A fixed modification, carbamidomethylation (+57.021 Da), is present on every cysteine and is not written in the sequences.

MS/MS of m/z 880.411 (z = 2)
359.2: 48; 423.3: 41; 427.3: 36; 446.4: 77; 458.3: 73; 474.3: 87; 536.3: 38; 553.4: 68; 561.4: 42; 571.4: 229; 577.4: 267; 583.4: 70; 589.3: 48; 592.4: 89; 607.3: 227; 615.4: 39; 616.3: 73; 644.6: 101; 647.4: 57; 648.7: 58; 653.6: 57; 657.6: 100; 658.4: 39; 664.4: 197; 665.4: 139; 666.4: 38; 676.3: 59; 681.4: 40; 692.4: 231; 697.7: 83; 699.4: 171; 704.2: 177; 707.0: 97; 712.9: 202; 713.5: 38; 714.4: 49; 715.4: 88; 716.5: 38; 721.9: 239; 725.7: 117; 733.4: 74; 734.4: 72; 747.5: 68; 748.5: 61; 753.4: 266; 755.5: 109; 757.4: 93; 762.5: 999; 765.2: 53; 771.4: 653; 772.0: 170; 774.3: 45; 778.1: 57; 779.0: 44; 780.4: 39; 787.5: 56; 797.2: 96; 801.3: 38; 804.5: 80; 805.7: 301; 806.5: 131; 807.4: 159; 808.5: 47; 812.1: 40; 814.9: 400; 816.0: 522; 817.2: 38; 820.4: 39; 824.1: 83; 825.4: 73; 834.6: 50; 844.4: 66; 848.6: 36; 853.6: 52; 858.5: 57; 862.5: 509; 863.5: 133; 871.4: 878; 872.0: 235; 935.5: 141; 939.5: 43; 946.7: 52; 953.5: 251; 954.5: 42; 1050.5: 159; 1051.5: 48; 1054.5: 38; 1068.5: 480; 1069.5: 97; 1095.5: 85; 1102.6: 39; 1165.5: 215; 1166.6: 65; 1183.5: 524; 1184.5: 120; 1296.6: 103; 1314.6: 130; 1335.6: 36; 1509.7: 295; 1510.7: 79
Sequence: EHRLECGAN[Deamidated]DMKVSL
Probability: 0.95
Not ruled out: n/a
Formula: C71H118N22O26S2
Calculated mass: 1758.8029 Da
Share of listed intensity explained: 45%
Bond coverage: 13 of 14
Source protein: Uromodulin (UMOD, P07911)
Location: 330-344
Precursor neutral mass: 1758.807 Da
Residues the ladder does not order: G7-A8
Peak identities:
b3	423.3
y4	446.4
b4	536.3
y5	577.4
b10²⁺	592.4
b5-H2O	647.4
b5	665.4
b5+i	666.4
y6	692.4
b12²⁺	721.9
y13²⁺	747.5
b13²⁺	771.4
y7	807.4
b14²⁺	814.9
y14²⁺	816.0
b6	825.4
p-H2O²⁺	871.4
y9 or b8-H2O	935.5
b8	953.5
b8+i	954.5
b9-H2O	1050.5
b9	1068.5
b9+i	1069.5
y10	1095.5
b10-H2O	1165.5
b10	1183.5
b10+i	1184.5
b11-H2O	1296.6
b11	1314.6

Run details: Derived from Homo sapiens. Peptides were generated by digestion with chymotrypsin. The data were collected using CID fragmentation. MS2 resolution: low (0.5 m/z tolerance).